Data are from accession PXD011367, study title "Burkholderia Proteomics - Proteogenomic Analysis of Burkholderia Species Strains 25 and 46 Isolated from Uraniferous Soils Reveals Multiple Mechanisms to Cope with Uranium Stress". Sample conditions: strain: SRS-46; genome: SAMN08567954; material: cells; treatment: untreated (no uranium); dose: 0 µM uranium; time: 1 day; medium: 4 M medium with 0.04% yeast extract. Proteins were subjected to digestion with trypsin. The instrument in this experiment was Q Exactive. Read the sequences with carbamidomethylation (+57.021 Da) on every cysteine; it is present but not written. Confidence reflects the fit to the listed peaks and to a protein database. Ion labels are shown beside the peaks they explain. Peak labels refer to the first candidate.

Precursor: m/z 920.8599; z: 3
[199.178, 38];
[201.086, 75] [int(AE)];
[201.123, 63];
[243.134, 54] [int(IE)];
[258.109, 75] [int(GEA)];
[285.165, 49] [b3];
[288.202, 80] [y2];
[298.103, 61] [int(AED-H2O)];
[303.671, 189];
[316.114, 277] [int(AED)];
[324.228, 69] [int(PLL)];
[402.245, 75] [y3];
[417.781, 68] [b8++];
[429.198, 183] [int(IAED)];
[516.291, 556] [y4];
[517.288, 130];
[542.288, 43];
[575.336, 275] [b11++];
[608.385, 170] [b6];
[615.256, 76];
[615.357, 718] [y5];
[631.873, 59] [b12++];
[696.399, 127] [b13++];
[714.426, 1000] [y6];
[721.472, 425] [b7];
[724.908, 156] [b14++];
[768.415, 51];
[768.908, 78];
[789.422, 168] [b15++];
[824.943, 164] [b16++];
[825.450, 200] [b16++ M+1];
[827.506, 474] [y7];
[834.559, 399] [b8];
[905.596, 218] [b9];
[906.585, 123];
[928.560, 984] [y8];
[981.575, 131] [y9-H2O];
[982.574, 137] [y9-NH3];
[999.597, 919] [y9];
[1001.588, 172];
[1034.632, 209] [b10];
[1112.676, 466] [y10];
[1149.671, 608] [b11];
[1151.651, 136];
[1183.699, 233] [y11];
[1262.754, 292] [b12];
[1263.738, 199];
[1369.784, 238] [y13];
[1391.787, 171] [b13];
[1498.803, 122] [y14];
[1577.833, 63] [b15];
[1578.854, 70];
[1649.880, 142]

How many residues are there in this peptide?
A total of 26 residues.

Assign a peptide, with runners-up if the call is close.
AGRPLLIIAEDIEGEALATLVVNNIR
How sure: 99%

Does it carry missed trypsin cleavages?
No site was missed.

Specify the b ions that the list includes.
b3, b6, b7, b8, b9, b10, b11, b12, b13, b14, b15 and b16.

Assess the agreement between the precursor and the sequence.
Expected m/z 920.8588; deviation +1.2 ppm.

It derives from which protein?
Chaperonin GroEL (groEL, A0A081VBU0, Burkholderia cepacia), residues 243 to 268.